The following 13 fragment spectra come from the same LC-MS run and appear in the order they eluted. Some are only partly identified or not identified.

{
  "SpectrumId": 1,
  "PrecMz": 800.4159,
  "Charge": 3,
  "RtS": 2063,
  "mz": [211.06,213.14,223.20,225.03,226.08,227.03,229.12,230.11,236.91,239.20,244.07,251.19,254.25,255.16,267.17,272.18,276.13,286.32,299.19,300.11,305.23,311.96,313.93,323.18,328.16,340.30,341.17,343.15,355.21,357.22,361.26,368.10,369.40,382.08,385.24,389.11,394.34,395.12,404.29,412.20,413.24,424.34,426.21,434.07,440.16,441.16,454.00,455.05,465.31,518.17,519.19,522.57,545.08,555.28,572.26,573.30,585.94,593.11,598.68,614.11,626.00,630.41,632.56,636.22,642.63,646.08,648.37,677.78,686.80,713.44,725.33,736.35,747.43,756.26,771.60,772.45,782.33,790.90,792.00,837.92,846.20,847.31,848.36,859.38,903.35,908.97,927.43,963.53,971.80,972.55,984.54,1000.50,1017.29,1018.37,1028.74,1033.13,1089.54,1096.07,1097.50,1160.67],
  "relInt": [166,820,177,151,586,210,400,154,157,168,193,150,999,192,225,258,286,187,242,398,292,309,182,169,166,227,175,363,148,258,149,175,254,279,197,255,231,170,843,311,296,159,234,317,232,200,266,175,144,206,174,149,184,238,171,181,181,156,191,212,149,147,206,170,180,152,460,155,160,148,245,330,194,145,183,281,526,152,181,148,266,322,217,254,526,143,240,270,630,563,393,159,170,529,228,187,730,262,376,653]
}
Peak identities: 404.29: y(3) +TRK | 847.31: y(8) | 984.54: y(9) +H | 1097.50: y(10) +I | 713.44: y(13) 2+ +QTV | 859.38: y(15) 2+ +YE | 971.80: y(17) 2+ +PQ | 648.37: y(17) 3+ | 272.18: b(3) +GTL | 343.15: b(4) +A | 440.16: b(5)-NH3 | 244.07: a(3) | 848.36: y(8) isotope
Call: GTLANPQYEQTVIHGVATDTRK (confident)

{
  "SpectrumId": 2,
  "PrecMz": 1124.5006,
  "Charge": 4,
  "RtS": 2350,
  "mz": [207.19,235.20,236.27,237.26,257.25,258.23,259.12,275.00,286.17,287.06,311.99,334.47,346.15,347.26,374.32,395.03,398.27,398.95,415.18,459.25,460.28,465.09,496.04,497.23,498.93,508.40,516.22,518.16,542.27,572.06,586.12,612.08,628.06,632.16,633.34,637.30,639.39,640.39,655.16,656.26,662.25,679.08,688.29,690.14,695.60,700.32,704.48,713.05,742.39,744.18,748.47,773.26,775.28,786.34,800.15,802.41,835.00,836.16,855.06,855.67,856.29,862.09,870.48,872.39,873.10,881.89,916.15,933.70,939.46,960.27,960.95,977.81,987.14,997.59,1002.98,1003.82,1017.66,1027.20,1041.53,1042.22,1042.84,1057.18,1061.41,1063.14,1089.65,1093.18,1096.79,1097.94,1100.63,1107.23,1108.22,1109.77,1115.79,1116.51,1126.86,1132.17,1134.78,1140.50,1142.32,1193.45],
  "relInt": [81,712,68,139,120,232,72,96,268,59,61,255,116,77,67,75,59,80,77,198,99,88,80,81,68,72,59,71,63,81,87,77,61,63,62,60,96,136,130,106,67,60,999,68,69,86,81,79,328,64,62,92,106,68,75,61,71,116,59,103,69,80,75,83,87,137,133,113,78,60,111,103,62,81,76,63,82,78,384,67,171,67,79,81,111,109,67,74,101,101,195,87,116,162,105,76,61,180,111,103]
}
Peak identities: 275.00: y(2) +QK | 346.15: y(3) +A | 459.25: y(4) +L | 742.39: y(7) +SPV | 1041.53: y(9) +WL | 639.39: y(11) 2+ +HV | 286.17: b(3) +GID | 1061.41: b(10) | 637.30: y(6)-H2O | 775.28: a(8) | 688.29: a(7) or y(12) 2+ | 1140.50: y(10) or b(20)-H2O 2+
Call: GIDLMEGSEEEHEEHDHGEHEHSHAM(ox)DPHVWLSPVLAQK (leaning); or GIDLM(ox)EGSEEEHEEHDHGEHEHSHAMDPHVWLSPVLAQK (doubtful)
The peaks do not settle the modification site.

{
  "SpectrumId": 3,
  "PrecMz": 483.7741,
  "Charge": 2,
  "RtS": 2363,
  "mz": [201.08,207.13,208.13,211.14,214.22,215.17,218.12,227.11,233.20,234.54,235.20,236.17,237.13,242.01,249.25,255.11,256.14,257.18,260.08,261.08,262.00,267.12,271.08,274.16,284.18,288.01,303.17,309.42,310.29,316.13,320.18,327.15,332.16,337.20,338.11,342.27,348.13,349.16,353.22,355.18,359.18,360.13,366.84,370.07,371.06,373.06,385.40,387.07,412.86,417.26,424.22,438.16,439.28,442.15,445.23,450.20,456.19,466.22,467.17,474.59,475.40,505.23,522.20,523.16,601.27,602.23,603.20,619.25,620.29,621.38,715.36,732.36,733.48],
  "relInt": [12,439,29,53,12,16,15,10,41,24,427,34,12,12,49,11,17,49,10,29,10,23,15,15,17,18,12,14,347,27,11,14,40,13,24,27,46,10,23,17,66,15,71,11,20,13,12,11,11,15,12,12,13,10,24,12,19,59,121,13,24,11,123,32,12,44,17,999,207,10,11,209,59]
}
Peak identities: 359.18: y(3) +ALR | 522.20: y(4) +Y | 619.25: y(5) +P | 310.29: y(5) 2+ | 732.36: y(6) +L | 366.84: y(6) 2+ | 235.20: b(2) +AY | 348.13: b(3) +L | 445.23: b(4) +P | 602.23: y(5)-NH3 | 207.13: a(2) | 360.13: y(3) isotope | 523.16: y(4) isotope | 603.20: y(5)-NH3 isotope | 620.29: y(5) isotope | 733.48: y(6) isotope
Call: AYLPYALR (confident)

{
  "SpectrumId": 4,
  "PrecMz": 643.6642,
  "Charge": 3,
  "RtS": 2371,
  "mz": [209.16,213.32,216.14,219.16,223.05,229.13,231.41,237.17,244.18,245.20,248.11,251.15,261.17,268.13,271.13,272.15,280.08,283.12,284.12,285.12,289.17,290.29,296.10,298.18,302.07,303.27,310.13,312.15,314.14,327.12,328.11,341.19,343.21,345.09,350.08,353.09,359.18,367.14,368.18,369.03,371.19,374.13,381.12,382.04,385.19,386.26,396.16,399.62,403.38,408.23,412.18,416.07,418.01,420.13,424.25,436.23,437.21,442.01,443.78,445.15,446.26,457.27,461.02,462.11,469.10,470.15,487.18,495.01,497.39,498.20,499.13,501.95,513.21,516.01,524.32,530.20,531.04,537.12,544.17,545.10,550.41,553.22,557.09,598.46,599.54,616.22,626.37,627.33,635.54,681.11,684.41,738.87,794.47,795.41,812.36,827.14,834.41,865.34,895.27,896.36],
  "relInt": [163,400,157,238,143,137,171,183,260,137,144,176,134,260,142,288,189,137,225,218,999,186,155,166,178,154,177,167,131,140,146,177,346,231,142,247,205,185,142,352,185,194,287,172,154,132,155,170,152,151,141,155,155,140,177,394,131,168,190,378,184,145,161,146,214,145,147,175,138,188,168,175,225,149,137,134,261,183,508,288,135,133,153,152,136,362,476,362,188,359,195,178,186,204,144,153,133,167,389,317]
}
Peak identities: 374.13: y(4) | 445.15: y(5) +A | 544.17: y(6) +V | 681.11: y(7) +H | 794.47: y(8) +L | 895.27: y(9) +T | 289.17: b(2) +C(cam)Q | 436.23: b(3) +F | 437.21: b(3) isotope
Call: C(cam)QFVNTNGITLHVAAAGR (confident)

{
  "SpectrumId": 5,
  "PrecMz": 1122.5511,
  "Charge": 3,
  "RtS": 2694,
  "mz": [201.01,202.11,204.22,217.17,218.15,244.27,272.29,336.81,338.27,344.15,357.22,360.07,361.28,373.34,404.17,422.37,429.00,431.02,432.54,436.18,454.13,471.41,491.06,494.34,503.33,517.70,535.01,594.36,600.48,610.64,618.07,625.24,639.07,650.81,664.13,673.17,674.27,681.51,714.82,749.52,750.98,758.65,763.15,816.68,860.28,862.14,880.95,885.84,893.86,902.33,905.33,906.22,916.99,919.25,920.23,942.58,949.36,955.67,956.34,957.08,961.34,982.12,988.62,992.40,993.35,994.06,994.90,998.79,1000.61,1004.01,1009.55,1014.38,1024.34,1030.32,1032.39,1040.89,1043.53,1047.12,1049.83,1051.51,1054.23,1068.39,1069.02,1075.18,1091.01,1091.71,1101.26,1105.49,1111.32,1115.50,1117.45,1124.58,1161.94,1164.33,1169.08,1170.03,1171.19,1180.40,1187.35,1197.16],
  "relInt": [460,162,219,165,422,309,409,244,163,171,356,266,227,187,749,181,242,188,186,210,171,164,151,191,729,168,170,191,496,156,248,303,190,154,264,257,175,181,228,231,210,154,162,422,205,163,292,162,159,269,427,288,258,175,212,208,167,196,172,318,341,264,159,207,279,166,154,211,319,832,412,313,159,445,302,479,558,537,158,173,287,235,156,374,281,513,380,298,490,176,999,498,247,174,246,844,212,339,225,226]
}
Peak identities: 218.15: y(2) +AK | 404.17: y(3) +W | 503.33: y(4) +V | 905.33: y(8) | 961.34: y(17) 2+ | 1009.55: y(18) 2+ +P | 1169.08: y(20) 2+ +YR | 1004.01: y(26) 3+ | 357.22: b(3) +EVK | 906.22: y(8) isotope
Call: EVKPFDVVDYRPSNSPLENHHGVMDVWAK (confident)

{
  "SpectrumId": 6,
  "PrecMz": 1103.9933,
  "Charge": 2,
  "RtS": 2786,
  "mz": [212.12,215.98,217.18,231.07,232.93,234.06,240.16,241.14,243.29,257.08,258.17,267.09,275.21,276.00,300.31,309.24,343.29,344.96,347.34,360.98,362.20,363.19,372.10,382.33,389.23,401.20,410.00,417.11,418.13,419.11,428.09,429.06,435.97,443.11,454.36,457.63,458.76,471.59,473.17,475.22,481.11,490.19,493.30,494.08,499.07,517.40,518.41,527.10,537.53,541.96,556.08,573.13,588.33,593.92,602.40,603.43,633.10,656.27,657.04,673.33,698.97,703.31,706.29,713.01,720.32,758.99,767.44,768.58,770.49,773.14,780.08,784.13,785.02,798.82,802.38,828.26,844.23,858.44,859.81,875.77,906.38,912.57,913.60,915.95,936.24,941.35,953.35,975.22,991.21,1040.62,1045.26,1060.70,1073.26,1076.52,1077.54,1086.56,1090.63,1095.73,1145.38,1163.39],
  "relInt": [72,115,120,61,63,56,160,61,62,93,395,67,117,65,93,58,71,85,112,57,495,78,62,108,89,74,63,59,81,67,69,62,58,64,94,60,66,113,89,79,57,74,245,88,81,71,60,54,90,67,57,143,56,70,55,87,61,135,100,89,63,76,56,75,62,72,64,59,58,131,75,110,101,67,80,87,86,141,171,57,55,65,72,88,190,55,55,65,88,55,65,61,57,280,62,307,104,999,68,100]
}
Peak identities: 275.21: y(2) +QK | 362.20: y(3) +S | 493.30: y(4) +M | 656.27: y(5) +Y | 784.13: y(6) +Q | 231.07: b(2) +ET | 490.19: b(5) +GSD | 906.38: b(8) +FIR | 1163.39: b(10) +EQ | 257.08: y(2)-H2O | 258.17: y(2)-NH3 | 475.22: y(4)-H2O | 363.19: y(3) isotope
Call: ETGSDFIREQMEQYMSQK (confident)

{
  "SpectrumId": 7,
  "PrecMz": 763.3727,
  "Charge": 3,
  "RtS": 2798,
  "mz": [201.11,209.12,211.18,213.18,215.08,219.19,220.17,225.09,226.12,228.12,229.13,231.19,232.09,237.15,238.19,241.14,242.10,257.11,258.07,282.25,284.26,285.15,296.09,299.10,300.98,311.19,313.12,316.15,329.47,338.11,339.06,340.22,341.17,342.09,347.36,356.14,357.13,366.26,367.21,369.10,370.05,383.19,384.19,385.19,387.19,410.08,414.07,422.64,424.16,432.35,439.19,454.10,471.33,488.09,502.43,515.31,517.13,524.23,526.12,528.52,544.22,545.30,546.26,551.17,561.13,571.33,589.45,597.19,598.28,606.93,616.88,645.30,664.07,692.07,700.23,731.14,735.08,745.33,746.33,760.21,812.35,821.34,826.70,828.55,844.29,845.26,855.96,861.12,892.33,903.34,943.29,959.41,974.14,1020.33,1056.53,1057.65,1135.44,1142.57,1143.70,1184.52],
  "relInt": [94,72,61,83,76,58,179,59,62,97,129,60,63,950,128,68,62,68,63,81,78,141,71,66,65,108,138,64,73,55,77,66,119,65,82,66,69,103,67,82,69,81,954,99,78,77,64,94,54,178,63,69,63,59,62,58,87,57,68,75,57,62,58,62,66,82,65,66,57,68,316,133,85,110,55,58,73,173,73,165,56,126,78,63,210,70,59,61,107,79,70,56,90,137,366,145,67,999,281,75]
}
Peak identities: 432.35: y(4) | 561.13: y(5) +E | 692.07: y(6) +M | 821.34: y(7) +E | 892.33: y(8) +A | 1020.33: y(9) +Q | 1135.44: y(10) +D | 616.88: y(11) 2+ +P | 228.12: b(2) +VQ | 299.10: b(3) +A | 356.14: b(4) +G | 844.29: b(8) | 943.29: b(9) +V | 1056.53: b(10) +I | 439.19: b(5)-H2O | 845.26: b(8) isotope
Call: VQAGTSWNVIPDQAEMEGTVR (confident)

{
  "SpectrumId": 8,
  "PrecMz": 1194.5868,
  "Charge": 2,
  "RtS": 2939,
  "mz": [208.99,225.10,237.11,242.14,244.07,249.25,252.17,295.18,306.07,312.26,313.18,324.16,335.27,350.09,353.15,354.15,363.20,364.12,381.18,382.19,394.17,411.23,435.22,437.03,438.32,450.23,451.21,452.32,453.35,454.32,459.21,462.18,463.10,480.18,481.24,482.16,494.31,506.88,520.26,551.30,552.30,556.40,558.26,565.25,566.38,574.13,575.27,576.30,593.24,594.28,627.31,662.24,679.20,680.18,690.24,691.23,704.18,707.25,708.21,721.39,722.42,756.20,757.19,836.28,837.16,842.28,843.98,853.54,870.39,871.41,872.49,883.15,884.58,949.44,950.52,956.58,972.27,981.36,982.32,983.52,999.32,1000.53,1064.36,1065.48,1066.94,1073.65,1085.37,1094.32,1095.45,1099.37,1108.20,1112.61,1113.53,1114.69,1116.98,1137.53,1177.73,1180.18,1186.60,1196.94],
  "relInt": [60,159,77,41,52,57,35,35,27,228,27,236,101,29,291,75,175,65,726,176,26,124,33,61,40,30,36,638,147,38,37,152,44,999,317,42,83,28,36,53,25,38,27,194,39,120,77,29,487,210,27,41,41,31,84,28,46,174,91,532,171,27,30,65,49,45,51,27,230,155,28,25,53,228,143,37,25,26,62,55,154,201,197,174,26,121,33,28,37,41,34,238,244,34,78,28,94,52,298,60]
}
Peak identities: 312.26: y(2) +HR | 411.23: y(3) +V | 574.13: y(4) +Y | 721.39: y(5) +F | 836.28: y(6) +D | 949.44: y(7) +L | 1064.36: y(8) +D | 244.07: b(3) +GVS | 381.18: b(4) +H | 480.18: b(5) +V | 593.24: b(6) +I | 707.25: b(7) +N | 870.39: b(8) +Y | 999.32: b(9) +E | 1112.61: b(10) +L | 295.18: y(2)-NH3 | 394.17: y(3)-NH3 | 363.20: b(4)-H2O | 462.18: b(5)-H2O | 690.24: b(7)-NH3 | 981.36: b(9)-H2O | 982.32: b(9)-NH3 | 1095.45: b(10)-NH3 | 353.15: a(4) | 452.32: a(5) | 565.25: a(6) | 382.19: b(4) isotope | 463.10: b(5)-H2O isotope | 481.24: b(5) isotope | 594.28: b(6) isotope | 691.23: b(7)-NH3 isotope | 708.21: b(7) isotope | 722.42: y(5) isotope | 871.41: b(8) isotope | 950.52: y(7) isotope
Call: GVSHVINYELPDDLDFYVHR (confident)

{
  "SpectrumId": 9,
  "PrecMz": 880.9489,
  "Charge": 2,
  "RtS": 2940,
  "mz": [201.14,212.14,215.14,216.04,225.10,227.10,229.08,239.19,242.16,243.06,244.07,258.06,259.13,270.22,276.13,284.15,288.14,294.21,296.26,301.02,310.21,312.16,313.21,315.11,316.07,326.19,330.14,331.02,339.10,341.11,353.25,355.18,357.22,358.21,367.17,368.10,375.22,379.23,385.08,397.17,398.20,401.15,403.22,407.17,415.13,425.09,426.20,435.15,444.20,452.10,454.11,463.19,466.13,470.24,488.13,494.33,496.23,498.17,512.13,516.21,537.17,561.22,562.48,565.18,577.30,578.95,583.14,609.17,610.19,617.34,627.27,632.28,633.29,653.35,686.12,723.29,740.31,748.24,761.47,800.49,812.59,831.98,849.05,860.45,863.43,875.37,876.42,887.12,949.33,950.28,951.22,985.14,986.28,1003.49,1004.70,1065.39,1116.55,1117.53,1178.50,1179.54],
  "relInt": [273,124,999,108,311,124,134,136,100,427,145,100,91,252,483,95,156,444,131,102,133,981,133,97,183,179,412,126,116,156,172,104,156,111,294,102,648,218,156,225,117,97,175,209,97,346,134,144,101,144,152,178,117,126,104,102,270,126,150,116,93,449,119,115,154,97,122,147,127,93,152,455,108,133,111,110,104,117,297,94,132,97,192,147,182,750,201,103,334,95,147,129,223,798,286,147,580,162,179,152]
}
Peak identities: 276.13: y(2) +TR | 375.22: y(3) +V | 561.22: y(4) +W | 632.28: y(5) +A | 761.47: y(6) +E | 875.37: y(7) +N | 1003.49: y(8) +Q | 1116.55: y(9) +L | 243.06: b(2) +EI | 330.14: b(3) +S | 357.22: y(3)-H2O | 225.10: b(2)-H2O | 312.16: b(3)-H2O | 627.27: b(6)-H2O | 740.31: b(7)-H2O | 215.14: a(2) | 633.29: y(5) isotope | 876.42: y(7) isotope | 1117.53: y(9) isotope
Call: EISISDLQNEAWVTR (confident)

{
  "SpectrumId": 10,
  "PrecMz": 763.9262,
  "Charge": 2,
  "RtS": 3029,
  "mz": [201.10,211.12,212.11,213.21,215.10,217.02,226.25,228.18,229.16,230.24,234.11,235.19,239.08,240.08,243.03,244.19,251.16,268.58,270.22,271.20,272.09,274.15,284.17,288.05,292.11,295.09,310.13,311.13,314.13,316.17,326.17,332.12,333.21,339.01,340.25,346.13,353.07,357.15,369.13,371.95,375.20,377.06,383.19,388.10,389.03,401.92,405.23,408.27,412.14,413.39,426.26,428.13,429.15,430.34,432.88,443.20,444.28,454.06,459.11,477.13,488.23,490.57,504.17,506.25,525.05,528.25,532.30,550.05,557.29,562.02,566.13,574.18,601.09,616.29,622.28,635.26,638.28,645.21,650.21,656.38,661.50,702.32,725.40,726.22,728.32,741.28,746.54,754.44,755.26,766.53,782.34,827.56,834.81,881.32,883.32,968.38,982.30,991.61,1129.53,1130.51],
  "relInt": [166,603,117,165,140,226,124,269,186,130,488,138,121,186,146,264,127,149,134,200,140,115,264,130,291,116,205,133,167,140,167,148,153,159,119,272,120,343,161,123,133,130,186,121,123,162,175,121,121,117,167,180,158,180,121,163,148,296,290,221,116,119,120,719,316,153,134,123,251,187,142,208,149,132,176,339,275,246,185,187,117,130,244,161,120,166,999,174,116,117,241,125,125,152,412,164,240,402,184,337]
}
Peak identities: 234.11: y(2) +KS | 333.21: y(3) +V | 339.01: b(3) +(pyro)-QNL | 454.06: b(4) +D | 525.05: b(5) +A | 638.28: b(6) +L | 881.32: b(8) +KD | 968.38: b(9) +S
Call: (pyro)-QNLDALKDSLLVKS (confident)

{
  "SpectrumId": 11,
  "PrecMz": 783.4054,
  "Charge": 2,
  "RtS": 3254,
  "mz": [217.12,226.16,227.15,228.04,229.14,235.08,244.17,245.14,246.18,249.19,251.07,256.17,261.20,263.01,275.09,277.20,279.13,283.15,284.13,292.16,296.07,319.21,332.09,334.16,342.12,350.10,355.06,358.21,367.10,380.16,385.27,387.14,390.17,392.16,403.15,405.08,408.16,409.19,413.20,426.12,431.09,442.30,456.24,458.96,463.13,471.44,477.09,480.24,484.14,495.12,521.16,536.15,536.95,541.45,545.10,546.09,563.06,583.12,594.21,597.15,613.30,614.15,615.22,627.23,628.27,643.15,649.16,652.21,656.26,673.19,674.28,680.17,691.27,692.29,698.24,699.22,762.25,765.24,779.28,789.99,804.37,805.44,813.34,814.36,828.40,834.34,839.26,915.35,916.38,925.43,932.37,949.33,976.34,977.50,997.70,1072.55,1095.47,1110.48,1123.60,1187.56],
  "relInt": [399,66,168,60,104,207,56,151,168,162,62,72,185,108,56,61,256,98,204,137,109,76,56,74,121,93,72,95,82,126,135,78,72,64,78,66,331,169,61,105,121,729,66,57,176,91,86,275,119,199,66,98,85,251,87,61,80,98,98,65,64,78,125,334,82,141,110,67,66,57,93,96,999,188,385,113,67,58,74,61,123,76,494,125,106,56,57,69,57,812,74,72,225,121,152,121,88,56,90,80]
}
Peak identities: 261.20: y(2) +NK | 408.16: y(3) +F | 594.21: y(4) +W | 691.27: y(5) +P | 804.37: y(6) +I | 932.37: y(7) +Q | 1095.47: y(8) +Y | 227.15: b(2) +LI | 342.12: b(3) +D | 471.44: b(4) +E | 762.25: b(6) +YQ | 244.17: y(2)-NH3 | 390.17: y(3)-H2O | 674.28: y(5)-NH3 | 915.35: y(7)-NH3 | 692.29: y(5) isotope | 805.44: y(6) isotope
Call: LIDEYQIPWFNK (fairly confident)

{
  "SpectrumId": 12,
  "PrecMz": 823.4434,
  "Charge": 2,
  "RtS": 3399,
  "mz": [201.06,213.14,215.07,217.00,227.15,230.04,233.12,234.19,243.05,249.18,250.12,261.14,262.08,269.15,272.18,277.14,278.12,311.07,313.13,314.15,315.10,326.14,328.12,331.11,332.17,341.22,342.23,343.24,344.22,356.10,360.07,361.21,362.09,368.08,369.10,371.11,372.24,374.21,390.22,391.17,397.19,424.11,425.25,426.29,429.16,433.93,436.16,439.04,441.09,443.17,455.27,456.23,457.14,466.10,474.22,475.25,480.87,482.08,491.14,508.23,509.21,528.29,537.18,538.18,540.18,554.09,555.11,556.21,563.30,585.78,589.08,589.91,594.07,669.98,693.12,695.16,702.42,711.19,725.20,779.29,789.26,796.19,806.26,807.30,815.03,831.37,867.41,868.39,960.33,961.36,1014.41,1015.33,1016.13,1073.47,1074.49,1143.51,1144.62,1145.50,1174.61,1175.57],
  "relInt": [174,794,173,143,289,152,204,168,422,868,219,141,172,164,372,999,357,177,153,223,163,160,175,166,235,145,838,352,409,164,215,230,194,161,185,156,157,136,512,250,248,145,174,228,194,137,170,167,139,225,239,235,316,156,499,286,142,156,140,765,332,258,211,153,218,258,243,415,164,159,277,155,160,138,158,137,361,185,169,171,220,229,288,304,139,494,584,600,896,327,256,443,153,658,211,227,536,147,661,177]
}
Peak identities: 272.18: y(2) +PR | 371.11: y(3) +V | 508.23: y(4) +H | 867.41: y(7) +PFD | 1014.41: y(8) +F | 1143.51: y(9) +E | 277.14: b(2) +YI | 390.22: b(3) +L | 372.24: b(3)-H2O | 249.18: a(2) | 509.21: y(4) isotope
Call: YILIEFPFDHVPR (confident)

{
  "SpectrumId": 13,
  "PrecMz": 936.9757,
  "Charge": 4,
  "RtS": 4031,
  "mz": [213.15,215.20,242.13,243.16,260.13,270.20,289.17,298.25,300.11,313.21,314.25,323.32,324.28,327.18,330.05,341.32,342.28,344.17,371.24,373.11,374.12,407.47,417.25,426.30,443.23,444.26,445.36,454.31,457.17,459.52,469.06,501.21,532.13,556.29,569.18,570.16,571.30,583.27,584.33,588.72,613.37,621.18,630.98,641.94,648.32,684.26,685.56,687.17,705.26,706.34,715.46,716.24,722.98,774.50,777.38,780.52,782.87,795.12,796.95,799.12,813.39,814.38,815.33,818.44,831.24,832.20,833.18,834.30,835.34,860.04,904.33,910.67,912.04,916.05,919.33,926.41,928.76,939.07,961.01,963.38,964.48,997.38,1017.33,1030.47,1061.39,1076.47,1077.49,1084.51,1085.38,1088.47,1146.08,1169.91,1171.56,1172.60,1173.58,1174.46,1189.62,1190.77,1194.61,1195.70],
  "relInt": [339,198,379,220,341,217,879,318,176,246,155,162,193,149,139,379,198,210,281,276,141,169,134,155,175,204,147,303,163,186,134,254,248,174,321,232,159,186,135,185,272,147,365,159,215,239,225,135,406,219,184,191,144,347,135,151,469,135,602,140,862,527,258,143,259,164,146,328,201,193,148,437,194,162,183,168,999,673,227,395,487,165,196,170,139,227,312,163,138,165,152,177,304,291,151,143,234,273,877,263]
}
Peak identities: 371.24: y(3) +SHK | 716.24: y(6) +TMI | 813.39: y(7) +P | 926.41: y(8) +I | 1084.51: y(10) +GT | 1171.56: y(11) +S | 928.76: y(17) 2+ | 298.25: b(3) +ALL | 270.20: a(3) | 814.38: y(7) isotope | 1085.38: y(10) isotope
Call: ALLPSDTTESLETPDGYVSWVLAQSGTIPTMISHK (fairly confident)

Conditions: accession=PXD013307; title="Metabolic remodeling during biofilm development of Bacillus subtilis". Organism of origin: Bacillus subtilis subsp. subtilis NCIB 3610 = ATCC 6051 = DSM 10. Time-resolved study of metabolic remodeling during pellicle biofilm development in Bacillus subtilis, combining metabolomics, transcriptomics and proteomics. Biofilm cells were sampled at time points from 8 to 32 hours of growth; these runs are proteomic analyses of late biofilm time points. Experimental condition: strain: NCIB 3610; material: pellicle biofilm cells; time: 32 h. For digestion, trypsin was used. Precursor fragmentation: HCD. MS2 resolution: low (0.5 m/z tolerance).